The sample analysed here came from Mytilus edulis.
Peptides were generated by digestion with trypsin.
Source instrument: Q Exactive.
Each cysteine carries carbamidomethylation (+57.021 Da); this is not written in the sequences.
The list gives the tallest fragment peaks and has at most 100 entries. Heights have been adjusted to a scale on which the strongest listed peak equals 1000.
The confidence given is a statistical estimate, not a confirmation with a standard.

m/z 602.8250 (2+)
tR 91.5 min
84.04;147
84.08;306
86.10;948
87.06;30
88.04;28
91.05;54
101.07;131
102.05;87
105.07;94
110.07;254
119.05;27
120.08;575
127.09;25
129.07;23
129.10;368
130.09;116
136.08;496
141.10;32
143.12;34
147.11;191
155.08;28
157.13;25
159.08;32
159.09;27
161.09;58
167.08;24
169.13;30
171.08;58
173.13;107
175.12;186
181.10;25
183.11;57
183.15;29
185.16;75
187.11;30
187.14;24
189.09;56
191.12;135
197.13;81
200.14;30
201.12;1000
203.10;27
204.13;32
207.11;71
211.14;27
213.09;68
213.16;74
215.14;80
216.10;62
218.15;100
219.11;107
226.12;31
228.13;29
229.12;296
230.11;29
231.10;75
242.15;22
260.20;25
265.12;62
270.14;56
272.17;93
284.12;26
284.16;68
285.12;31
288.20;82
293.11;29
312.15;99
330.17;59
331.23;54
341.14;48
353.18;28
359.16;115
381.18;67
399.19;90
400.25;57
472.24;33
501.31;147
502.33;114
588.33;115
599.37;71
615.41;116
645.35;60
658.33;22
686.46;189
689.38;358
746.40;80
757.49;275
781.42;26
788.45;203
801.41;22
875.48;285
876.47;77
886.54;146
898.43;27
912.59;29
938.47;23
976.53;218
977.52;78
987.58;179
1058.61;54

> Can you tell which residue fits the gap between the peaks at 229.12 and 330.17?
The residue mass of threonine (T) is 101.05, which matches the gap of 101.05.

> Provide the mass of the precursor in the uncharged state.
The m/z less the proton mass (1.00728), all multiplied by 2, is 1203.635 Da.

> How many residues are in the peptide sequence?
Its length is 11 residues.

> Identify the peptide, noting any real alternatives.
DLTSVTEQLAK (confidence 0.99)

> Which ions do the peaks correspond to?
84.04 → Imm-E-H2O
84.08 → Imm-K-NH3
86.10 → Imm-L/I
88.04 → a1
101.07 → Imm-Q
102.05 → Imm-E
129.10 → y1-H2O
130.09 → y1-NH3
147.11 → y1
200.14 → y2-H2O
201.12 → a2
218.15 → y2
229.12 → b2
312.15 → b3-H2O
330.17 → b3
331.23 → y3
341.14 → internal TEQ-H2O
359.16 → internal TEQ
399.19 → b4-H2O
472.24 → internal TEQL
588.33 → y5
689.38 → y6
788.45 → y7
875.48 → y8
976.53 → y9
Probable co-eluting peptide: FATEAAITILR (2+), giving y1 175.12, b2 219.11, y2 288.20, y4 502.33, y5 615.41, y6 686.46, y7 757.49, y8 886.54, y9 987.58, y10 1058.61